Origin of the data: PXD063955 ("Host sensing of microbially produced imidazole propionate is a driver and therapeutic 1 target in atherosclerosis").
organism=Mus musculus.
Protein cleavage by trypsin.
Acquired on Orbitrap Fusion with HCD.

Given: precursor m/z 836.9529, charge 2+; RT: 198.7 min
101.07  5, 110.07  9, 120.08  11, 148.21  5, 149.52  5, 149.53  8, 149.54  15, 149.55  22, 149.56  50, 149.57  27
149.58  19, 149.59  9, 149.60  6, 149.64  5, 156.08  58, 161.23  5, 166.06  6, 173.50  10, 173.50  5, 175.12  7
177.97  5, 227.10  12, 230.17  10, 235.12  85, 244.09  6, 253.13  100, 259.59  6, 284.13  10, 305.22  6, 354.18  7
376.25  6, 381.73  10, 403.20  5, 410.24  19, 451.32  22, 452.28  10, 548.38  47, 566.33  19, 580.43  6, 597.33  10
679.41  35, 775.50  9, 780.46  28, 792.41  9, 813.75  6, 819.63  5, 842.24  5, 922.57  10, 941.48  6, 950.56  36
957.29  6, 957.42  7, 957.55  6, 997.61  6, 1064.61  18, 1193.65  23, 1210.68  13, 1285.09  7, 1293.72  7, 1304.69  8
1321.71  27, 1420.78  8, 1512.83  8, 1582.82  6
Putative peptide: [TMTpro]-FNLTGLNEQVPH
Conf.: confident, 99%
PTMs: a TMTpro tag on the N-terminus
Molecular formula: C69[13C]7H118N18[15N]2O22
Mass error: +0.4 ppm
Cleavages seen: 10 of 11
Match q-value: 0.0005
Measured neutral mass: 1671.891 Da
Peaks accounted for:
mz,ion
156.08,y1+
253.13,y2+
452.28,b1+
566.33,b2+
679.41,b3+
780.46,b4+
950.56,b6+
1064.61,b7+
1193.65,b8+
1321.71,b9+
1420.78,b10+
235.12,y2-H2O+
1304.69,b9-NH3+
922.57,a6+
1293.72,a9+
101.07,immonium Q
110.07,immonium H
120.08,immonium F
305.22,intact tag